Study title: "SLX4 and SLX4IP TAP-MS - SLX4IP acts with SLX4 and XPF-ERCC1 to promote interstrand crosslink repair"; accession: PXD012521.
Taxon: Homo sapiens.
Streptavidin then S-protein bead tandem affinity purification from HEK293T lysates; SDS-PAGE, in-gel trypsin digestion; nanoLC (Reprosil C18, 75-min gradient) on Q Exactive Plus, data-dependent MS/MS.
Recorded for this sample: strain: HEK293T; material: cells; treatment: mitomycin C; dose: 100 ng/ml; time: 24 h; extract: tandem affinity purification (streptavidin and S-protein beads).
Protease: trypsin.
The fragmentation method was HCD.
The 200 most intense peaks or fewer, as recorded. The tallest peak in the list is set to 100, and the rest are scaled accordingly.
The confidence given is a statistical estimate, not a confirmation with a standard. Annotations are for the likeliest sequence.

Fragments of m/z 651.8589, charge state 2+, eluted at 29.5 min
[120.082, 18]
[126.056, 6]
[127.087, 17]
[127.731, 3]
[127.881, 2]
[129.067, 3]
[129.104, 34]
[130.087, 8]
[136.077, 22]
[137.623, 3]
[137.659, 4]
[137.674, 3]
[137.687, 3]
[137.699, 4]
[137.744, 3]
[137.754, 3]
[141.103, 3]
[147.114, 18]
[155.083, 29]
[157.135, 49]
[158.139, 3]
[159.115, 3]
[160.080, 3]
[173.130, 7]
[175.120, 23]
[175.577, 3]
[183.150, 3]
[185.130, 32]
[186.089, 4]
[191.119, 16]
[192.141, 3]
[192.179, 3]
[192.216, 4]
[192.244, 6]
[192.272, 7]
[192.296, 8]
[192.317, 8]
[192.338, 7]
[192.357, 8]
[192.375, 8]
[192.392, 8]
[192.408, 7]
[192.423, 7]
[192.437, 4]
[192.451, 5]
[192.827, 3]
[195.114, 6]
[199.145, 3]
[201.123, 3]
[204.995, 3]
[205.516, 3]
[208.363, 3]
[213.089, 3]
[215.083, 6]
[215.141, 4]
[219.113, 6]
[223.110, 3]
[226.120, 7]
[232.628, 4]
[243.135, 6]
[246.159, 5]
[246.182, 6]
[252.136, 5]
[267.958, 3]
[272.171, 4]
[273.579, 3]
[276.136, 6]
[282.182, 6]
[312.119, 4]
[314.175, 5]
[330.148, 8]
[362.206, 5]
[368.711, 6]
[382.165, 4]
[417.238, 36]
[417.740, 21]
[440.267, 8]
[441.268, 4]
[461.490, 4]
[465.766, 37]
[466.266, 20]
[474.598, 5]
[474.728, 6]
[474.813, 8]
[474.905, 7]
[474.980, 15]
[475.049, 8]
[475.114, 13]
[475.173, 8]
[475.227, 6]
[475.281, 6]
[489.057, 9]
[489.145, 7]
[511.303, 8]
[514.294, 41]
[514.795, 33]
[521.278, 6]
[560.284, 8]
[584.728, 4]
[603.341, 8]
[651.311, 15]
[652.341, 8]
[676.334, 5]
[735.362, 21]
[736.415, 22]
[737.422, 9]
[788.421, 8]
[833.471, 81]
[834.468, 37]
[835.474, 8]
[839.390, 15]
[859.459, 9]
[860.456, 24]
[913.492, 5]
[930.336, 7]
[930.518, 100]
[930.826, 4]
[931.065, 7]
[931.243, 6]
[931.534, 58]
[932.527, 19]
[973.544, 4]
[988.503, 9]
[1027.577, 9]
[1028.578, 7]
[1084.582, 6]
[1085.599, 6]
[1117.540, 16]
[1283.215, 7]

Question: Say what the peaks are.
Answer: y1 +R at 175.120, y2 +P at 272.171, y4 +PA at 440.267, y5 +A at 511.303, y7 +PQ at 736.415, y7++ at 368.711, y8 +P at 833.471, y8++ at 417.238, y9 +P at 930.518, y9++ at 465.766, y10 +P at 1027.577, y10++ at 514.294, b2 +AF at 219.113, b3 +G at 276.136, y9-NH3 at 913.492, a2 at 191.119, int(GPP) at 252.136, immonium F at 120.082, y8++ isotope at 417.740, y4 isotope at 441.268, y9++ isotope at 466.266, y10++ isotope at 514.795, y7 isotope at 737.422, y8 isotope at 834.468, y8 2nd isotope at 835.474, y10 isotope at 1028.578

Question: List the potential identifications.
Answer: AFGPPPPQAPAPR
ID confidence: 99%

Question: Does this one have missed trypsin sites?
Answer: No missed sites.